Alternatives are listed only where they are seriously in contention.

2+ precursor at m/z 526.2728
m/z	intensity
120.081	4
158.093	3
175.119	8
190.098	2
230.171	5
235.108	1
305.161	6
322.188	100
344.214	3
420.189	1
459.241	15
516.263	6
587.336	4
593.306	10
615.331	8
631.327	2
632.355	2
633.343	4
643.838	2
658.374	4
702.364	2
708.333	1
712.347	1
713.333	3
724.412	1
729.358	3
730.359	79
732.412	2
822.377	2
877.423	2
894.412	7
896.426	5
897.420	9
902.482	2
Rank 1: [+229.1629]-NDGVDFR
Certainty: 0.98
Not ruled out: nothing close
PTMs: a TMT 6/10/11-plex tag on the N-terminus
Formula: C42[13C]4H71N12[15N]O15
Monoisotopic mass: 1050.5297 Da
Precursor error: +1.3 ppm
Matched intensity: 85%
Backbone bonds with an ion: 6 of 6
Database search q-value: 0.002
Protein: Acetohydroxy-acid reductoisomerase (CHLRE_10g434750v5, A8IAT4)
Measured neutral mass: 1050.531 Da
Order taken from the database: none
Fragment assignments: 120.081 F immonium, 158.093 y1-NH3, 175.119 y1, 230.171 whole tag, 305.161 y2-NH3, 322.188 y2, 344.214 b1, 420.189 y3-NH3, 459.241 b2, 516.263 b3, 587.336 a4, 593.306 y5, 615.331 b4, 702.364 a5, 708.333 y6, 712.347 b5-H2O, 713.333 b5-NH3, 730.359 b5, 877.423 b6

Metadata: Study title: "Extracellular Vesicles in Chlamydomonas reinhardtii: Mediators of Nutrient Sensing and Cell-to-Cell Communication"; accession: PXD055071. This one is from Chlamydomonas reinhardtii. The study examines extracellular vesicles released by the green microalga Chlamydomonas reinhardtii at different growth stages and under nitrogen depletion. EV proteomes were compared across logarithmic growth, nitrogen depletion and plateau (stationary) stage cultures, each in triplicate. Proteins were subjected to digestion with trypsin. Instrument used: Orbitrap Fusion. Fragmentation used: HCD.